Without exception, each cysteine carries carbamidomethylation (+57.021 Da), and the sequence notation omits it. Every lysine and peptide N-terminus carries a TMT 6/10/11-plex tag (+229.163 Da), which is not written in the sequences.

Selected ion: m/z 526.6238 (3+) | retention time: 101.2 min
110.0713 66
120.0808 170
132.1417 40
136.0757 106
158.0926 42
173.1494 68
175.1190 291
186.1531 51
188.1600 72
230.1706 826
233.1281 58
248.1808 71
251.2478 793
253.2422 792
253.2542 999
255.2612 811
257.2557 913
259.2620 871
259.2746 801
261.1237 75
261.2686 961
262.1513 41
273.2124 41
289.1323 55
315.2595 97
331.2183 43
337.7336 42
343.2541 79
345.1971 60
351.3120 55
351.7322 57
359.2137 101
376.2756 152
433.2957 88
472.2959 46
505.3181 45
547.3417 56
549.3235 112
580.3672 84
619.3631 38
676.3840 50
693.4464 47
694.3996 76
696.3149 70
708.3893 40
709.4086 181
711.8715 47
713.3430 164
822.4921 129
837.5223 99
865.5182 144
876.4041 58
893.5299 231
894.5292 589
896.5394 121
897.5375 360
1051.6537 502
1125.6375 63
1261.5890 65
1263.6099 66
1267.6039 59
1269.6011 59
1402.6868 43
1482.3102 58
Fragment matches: whole tag (230.1706); y1 (175.1190); imm. F (120.0808); y5 (713.3430); b3 (865.5182); imm. Y (136.0757); a3 (837.5223); y5-NH3 (696.3149); b5 (1125.6375); b1 (345.1971); y6 (876.4041); b2²⁺ (351.7322); y2-NH3 (289.1323); y1-NH3 (158.0926)
Likeliest peptide: DKYPYFMR (0.90)
Formula: C69[13C]8H114N14[15N]2O17S
Mass error: +1.1 ppm
Protein's organism: Mytilus galloprovincialis
Precursor neutral mass: 1576.850 Da

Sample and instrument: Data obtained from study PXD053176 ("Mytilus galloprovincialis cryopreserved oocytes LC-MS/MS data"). Sample from Mytilus galloprovincialis. Sample details: material: oocytes; multiplexed conditions: seawater control, DMSO 1.5 M, ethylene glycol 1.5 M, each cryoprotectant with flash freezing or monitored slow freezing; fraction: 6. Proteins were proteolysed with trypsin. Mass spectrometer used: LTQ Orbitrap Elite.